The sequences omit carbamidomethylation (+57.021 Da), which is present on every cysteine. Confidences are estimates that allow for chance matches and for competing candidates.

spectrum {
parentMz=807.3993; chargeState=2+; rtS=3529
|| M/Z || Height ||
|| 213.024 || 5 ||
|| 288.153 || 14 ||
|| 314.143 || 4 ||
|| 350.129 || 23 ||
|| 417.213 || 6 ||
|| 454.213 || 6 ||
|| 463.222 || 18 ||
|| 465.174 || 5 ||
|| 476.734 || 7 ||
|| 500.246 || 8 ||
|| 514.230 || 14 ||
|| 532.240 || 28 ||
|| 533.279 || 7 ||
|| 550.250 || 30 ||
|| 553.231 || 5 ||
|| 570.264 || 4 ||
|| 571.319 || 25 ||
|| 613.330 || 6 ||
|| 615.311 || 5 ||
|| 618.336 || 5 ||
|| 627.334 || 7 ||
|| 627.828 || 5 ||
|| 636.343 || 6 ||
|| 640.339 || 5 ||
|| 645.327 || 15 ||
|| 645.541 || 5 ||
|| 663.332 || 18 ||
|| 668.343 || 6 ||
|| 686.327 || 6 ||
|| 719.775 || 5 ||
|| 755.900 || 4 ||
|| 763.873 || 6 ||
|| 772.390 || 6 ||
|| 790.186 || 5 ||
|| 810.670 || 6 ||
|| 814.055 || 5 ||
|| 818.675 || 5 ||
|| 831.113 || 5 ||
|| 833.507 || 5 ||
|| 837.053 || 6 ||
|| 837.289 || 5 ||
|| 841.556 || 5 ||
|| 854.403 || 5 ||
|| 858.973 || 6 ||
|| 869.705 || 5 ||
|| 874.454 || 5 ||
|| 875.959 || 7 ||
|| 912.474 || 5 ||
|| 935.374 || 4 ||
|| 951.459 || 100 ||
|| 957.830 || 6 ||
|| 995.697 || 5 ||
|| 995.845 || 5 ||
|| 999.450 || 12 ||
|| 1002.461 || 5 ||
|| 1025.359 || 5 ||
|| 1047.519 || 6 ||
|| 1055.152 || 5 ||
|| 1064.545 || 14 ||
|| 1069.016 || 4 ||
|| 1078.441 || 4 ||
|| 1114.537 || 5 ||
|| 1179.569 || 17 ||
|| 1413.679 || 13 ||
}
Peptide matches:
#1 SISFDLPADTLCFK, probability 0.99
Modified residues: only the fixed ones
Formula: C73H112N16O23S
Theoretical neutral mass: 1612.7807 Da
Mass error: +2.1 ppm
Explained intensity: 47%
Backbone bonds with an ion: 10 of 13
From protein: Aminopeptidase (NEF87_003171, A0ABY6HTP2)
Position in protein: 498-511
Protein's organism: Candidatus Lokiarchaeum
Assignments: y3 at 454.213, y5 at 668.343, y7 at 854.403, y8 at 951.459, y9 at 1064.545, y10 at 1179.569, y12 at 1413.679, y13^2 at 763.873, b3 at 288.153, b5 at 550.250, b6 at 663.332, b10 at 1047.519, b4-18 at 417.213, b5-18 at 532.240, b6-18 at 645.327

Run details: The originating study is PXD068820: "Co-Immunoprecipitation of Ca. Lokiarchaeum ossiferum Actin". In terms of species, the sample is from Candidatus Lokiarchaeum ossiferum. Conditions of this sample: material: formaldehyde-crosslinked cell lysate; treatment: IgG beads (control); extract: immunoprecipitation, on-bead digest. The protease here was trypsin. Instrument of acquisition: timsTOF HT.